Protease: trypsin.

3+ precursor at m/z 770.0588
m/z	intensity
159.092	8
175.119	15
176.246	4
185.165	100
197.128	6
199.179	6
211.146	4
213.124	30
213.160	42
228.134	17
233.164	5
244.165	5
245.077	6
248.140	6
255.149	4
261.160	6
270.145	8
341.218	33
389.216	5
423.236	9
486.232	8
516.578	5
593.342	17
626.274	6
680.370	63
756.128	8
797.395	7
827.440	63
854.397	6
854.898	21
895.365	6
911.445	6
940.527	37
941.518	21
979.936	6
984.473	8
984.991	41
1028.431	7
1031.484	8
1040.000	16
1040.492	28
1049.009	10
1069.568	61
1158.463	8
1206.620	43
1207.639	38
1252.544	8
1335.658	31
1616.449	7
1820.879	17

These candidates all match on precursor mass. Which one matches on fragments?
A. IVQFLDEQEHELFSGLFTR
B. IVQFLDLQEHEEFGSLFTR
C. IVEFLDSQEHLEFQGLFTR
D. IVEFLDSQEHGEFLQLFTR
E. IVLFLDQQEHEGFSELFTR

Answer: A (IVQFLDEQEHELFSGLFTR). Counting the matched b and y ions gives 14 for A, 9 for B, 4 for C, 3 for D and 3 for E.

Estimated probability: 99%
Explained peaks: y(1) at 175.119, a(2) at 185.165, b(2) at 213.160, internal VQ at 228.134, internal FL-CO at 233.164, internal DE at 245.077, internal FL at 261.160, b(3) at 341.218, internal QFL at 389.216, y(3) at 423.236, y(5) at 593.342, y(6) at 680.370, y(7) at 827.440, y(14)²⁺ at 854.397, y(8) at 940.527, y(16)²⁺ at 984.473, y(17)-NH3²⁺ at 1040.000, y(9) at 1069.568, y(10) at 1206.620, y(11) at 1335.658, y(15) at 1820.879